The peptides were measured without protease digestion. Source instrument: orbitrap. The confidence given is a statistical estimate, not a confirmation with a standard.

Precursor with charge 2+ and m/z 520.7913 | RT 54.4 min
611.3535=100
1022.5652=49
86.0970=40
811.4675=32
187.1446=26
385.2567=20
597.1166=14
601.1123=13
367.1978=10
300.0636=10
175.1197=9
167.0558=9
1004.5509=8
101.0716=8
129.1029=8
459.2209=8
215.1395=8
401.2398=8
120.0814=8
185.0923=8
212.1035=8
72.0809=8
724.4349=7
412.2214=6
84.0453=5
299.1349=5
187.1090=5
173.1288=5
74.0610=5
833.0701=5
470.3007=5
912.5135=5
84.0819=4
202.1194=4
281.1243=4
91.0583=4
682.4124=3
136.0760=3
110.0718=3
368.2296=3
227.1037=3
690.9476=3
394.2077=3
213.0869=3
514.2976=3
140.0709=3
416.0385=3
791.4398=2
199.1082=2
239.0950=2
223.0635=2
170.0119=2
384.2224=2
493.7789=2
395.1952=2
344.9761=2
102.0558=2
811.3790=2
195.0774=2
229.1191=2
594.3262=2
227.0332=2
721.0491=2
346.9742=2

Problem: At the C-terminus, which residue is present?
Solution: Residue: arginine (R).

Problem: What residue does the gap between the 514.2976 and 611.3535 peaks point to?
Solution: The gap equals 97.0559 and corresponds to proline (P), which has a residue mass of 97.0528.

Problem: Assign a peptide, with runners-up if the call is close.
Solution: QTSLPEPLR [confident]

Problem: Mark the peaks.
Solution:
- imm(T), 74.06
- imm(E-H2O), 84.05
- imm(L/I), 86.10
- a1, 101.07
- imm(E), 102.06
- y1, 175.12
- int. PE-CO, 199.11
- a2, 202.12
- b2-H2O, 212.10
- b2-NH3, 213.09
- int. PE, 227.10
- b3-H2O, 299.13
- y3-NH3, 368.23
- y3, 385.26
- b4-H2O, 412.22
- y4, 514.30
- y5-NH3, 594.33
- y5, 611.35
- y6, 724.43
- y7, 811.47
- y8, 912.51

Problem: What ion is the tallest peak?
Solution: Ion y5 is the peak at m/z 611.3535: the last 5 residues (PEPLR), charge 1+.

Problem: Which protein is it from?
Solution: Disintegrin and metalloproteinase domain-containing protein 15 (ADAM15, Q13444), residues 62 to 70.